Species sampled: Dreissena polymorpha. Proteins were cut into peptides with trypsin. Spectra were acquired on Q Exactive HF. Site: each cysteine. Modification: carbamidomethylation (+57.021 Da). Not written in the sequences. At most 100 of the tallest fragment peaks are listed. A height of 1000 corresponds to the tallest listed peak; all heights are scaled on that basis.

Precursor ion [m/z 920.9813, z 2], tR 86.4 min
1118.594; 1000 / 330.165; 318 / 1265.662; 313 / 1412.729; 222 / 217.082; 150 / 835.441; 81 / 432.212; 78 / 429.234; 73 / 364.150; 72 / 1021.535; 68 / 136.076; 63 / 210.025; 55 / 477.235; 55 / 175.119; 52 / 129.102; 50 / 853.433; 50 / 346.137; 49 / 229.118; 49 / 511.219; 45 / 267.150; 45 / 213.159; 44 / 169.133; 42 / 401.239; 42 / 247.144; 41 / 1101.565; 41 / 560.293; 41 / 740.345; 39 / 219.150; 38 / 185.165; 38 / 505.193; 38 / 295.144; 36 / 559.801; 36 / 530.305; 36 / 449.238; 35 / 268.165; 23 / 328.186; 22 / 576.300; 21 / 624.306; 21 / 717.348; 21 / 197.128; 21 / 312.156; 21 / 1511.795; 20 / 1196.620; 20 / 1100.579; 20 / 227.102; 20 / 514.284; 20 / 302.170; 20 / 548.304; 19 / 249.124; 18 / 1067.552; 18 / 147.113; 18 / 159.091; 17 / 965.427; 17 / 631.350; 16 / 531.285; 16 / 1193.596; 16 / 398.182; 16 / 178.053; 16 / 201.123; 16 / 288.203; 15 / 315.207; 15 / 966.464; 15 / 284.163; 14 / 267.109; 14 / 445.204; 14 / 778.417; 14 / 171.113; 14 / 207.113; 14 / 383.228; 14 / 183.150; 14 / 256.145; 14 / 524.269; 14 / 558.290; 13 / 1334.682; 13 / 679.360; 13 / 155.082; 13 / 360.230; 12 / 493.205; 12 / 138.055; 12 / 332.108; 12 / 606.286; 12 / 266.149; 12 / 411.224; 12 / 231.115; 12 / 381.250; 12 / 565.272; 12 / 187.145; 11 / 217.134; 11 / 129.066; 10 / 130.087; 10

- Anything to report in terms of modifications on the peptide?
  Negative.

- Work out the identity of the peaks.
  internal GA = 129.066, internal PV-CO = 169.133, y1+ = 175.119, internal LV-CO = 185.165, internal PV = 197.128, internal DL-CO = 201.123, internal LV = 213.159, b2+ = 217.082, internal VF-CO = 219.150, internal DL = 229.118, internal FT-H2O = 231.115, internal VF = 247.144, internal FT = 249.124, internal FF-CO = 267.150, y2+ = 288.203, internal FF = 295.144, a3+ = 302.170, b3-H2O+ = 312.156, internal DLV = 328.186, b3+ = 330.165, internal LVF = 360.230, a4+ = 401.239, b4-H2O+ = 411.224, b4+ = 429.234, y5+ = 530.305, a5+ = 548.304, b5-H2O+ = 558.290, y11++ = 559.801, b5+ = 576.300, y6+ = 631.350, y7+ = 778.417, y8+ = 835.441, y10+ = 1021.535, y11-H2O+ = 1100.579, y11-NH3+ = 1101.565, y11+ = 1118.594, y12+ = 1265.662, y13+ = 1412.729, y14+ = 1511.795

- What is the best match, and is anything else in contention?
  TDLVFFPVSGFTGANLR
Certainty: very strong, 99%
Runners-up: none

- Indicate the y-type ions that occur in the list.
  y1, y2, y5, y6, y7, y8, y10, y11, y12, y13 and y14.